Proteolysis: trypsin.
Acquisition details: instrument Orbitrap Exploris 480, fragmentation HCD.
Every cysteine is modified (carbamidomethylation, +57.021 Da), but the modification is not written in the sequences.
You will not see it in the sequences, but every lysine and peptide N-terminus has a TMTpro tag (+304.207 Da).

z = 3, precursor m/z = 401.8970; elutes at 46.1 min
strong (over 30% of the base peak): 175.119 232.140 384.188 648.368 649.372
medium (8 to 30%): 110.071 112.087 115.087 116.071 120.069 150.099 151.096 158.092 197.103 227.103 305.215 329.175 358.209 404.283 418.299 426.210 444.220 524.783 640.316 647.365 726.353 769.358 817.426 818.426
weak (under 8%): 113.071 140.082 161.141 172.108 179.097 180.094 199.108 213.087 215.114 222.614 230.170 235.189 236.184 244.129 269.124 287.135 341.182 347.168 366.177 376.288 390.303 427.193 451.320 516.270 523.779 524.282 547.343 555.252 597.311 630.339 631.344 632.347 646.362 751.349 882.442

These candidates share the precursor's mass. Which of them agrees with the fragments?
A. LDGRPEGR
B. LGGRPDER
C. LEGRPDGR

C
In terms of matched b and y ions, the counts are 3 for A, 2 for B and 8 for C.

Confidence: 0.99
Ion assignments: 112.087 is R-NH3 immonium, 158.092 is y1-NH3, 175.119 is y1, 215.114 is y2-NH3, 222.614 is y4²⁺, 232.140 is y2, 305.215 is intact tag, 329.175 is y6²⁺, 347.168 is y3, 390.303 is a1, 418.299 is b1, 426.210 is y4-H2O, 427.193 is y4-NH3, 444.220 is y4, 547.343 is b2, 640.316 is y6-NH3, 769.358 is y7-NH3